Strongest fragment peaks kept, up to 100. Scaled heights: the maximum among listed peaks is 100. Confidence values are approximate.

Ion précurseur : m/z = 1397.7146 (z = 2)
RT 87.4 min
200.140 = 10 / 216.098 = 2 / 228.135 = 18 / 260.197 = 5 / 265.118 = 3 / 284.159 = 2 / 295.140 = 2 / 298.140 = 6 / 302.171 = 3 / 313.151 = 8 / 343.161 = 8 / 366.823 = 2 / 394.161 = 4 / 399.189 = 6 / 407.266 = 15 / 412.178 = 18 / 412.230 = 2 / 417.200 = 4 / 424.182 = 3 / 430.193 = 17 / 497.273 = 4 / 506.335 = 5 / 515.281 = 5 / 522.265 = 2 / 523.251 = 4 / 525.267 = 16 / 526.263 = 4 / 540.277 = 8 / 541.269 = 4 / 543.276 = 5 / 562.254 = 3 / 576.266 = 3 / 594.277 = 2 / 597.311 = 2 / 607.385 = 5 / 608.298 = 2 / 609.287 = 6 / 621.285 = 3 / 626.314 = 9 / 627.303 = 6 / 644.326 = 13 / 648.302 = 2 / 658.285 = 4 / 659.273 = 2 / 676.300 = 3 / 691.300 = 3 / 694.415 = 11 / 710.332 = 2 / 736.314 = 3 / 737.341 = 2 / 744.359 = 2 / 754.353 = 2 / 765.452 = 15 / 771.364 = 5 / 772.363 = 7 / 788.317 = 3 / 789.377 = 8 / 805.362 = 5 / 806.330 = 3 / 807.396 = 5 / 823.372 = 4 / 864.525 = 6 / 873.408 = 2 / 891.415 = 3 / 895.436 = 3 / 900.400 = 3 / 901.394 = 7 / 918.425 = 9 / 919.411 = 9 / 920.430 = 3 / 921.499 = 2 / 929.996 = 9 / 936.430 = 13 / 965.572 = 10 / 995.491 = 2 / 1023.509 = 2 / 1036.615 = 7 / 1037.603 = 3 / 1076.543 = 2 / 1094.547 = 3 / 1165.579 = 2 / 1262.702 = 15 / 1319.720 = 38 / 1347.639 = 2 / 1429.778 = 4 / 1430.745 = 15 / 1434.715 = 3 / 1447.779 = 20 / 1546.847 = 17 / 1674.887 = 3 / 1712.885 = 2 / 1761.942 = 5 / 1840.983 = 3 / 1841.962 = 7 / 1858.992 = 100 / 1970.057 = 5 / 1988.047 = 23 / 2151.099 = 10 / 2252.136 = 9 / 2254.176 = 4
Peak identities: {"y2": 260.197, "y3": 407.266, "y4": 506.335, "y5": 607.385, "y6": 694.415, "y7": 765.452, "y8": 864.525, "y9": 965.572, "y10": 1036.615, "y12": 1262.702, "y13": 1319.720, "y14": 1447.779, "y15": 1546.847, "y17": 1761.942, "y18": 1858.992, "y18(2+)": 929.996, "y19": 1988.047, "y20": 2151.099, "y21": 2252.136, "b2": 228.135, "b3": 343.161, "b4": 430.193, "b5": 543.276, "b6": 644.326, "b7": 807.396, "b8": 936.430, "b12": 1347.639, "y14-H2O": 1429.778, "y14-NH3": 1430.745, "y18-H2O": 1840.983, "y18-NH3": 1841.962, "b4-H2O": 412.178, "b5-H2O": 525.267, "b6-H2O": 626.314, "b6-NH3": 627.303, "b7-H2O": 789.377, "b8-H2O": 918.425, "b8-NH3": 919.411, "a2": 200.140, "a5": 515.281, "internal-SQ": 216.098, "internal-TY": 265.118, "internal-SIT-H2O": 284.159, "internal-PSQ-H2O": 295.140, "internal-PEA": 298.140, "internal-SIT": 302.171, "internal-PSQ": 313.151, "internal-TYE": 394.161, "internal-PEAT": 399.189, "internal-DSIT": 417.200, "internal-PSQVQ": 540.277}
Peptide call: NLDSITYEPSQVQGPEATVASTVFIK
Estimated confidence: 99%
Monoisotopic mass: 2793.4073 Da
Precursor error: +2.6 ppm
Explained intensity: 79%
Bonds covered: 21 of 25
From protein: Toluene tolerance protein (MXAN_6518, Q1CY82)
Protein positions: 98-123
Taxon: Myxococcus xanthus
Measured neutral mass: 2793.415 Da

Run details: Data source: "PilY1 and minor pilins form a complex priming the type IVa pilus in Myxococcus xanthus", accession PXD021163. The sample originates from Myxococcus xanthus DK 1622. Cells lysed in 2% SLS at 95 °C, reduced (TCEP), alkylated (iodoacetamide), acetone precipitated, trypsin digested, C18 desalted; nanoLC C18 120 min gradient on Q Exactive Plus, data-dependent MS/MS, label-free quantification (iBAQ). Recorded for this sample: strain: DK1622 derivative. Digestion enzyme: trypsin.